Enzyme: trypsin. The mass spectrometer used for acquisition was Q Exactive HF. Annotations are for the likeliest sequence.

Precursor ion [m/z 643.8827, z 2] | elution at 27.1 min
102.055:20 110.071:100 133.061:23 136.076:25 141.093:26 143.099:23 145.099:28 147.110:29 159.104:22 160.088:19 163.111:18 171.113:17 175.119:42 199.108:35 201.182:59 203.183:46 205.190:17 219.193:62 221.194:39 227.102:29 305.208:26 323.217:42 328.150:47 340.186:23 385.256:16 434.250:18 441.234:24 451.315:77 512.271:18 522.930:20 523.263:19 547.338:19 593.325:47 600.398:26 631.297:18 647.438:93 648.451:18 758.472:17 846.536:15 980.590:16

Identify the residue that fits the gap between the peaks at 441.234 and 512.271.
Taking the difference yields 71.037, in agreement with alanine (A), residue mass 71.037.

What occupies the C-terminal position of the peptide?
Residue: lysine (K).

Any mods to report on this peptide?
Yes, this peptide has an iTRAQ 8-plex tag on K9.

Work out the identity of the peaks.
102.055	imm. E
171.113	a2
199.108	b2
328.150	b3
340.186	internal PEL
441.234	b4
451.315	y1
512.271	b5
647.438	y3
758.472	y4-NH3
846.536	y5

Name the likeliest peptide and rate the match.
TPELAQPVK[+304.2054]
Reliability: near certain
Other contenders: n/a

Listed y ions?
y1, y3 and y5.

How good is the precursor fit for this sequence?
That is an error of -3.1 ppm, since the calculated m/z is 643.8847.

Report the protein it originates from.
Putative eukaryotic translation initiation factor 4 gamma 1-like isoform X2 (C7M84_020126, A0A3R7PWX2), residues 64 to 72; it is shared, with other genes numbering 1.